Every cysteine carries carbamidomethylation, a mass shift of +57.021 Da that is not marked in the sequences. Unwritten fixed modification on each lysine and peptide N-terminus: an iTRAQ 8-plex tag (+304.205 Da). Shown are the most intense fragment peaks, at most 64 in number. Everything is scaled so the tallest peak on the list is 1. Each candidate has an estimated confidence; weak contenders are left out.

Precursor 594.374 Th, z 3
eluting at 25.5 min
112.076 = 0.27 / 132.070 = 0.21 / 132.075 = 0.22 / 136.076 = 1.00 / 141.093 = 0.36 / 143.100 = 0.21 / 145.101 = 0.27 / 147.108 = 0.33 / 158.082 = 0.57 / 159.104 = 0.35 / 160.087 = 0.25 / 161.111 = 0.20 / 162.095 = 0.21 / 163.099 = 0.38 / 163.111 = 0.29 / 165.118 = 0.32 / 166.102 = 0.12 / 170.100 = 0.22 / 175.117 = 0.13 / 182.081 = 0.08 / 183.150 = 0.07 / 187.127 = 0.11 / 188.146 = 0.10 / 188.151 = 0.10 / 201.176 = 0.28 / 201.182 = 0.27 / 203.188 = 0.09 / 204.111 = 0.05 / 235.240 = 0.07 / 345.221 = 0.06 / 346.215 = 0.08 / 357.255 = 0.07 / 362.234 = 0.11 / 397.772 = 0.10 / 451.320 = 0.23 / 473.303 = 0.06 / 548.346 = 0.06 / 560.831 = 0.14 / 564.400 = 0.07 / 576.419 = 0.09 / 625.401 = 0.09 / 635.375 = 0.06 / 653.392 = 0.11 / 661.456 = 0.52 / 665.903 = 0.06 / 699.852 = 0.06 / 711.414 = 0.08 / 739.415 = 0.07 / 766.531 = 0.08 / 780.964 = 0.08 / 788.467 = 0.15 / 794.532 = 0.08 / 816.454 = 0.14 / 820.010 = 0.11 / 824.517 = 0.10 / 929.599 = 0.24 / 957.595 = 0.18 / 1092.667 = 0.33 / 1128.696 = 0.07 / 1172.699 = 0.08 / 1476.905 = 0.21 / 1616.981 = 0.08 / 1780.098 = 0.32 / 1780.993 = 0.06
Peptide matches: {"GKYYPLK": "99%"}
Modified residues: only the fixed ones | Formula: C64[13C]21H137N18[15N]3O19 | Theoretical neutral mass: 1780.1015 Da | Intensity explained: 25% | Backbone bonds with an ion: 6 of 6 | Protein: Creatine kinase M-type (Ckm, P07310) | Protein positions: 171-177 | Observed mass: 1780.100 Da | Order taken from the database: none
Peak assignments: 136.076 imm(Y), 362.234 b1, 397.772 b2++, 451.320 y1, 560.831 b4++, 564.400 y2, 661.456 y3, 665.903 b6++, 766.531 a2, 794.532 b2, 824.517 y4, 929.599 a3, 957.595 b3

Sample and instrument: The sample analysed here came from Mus musculus. Conditions of this sample: genotype: wild type; material: skeletal muscle; extract: bead-bound proteins from SOD1 pull-down. Peptides were produced with trypsin as the protease. Tandem mass spectra were obtained on 5800 TOF/TOF.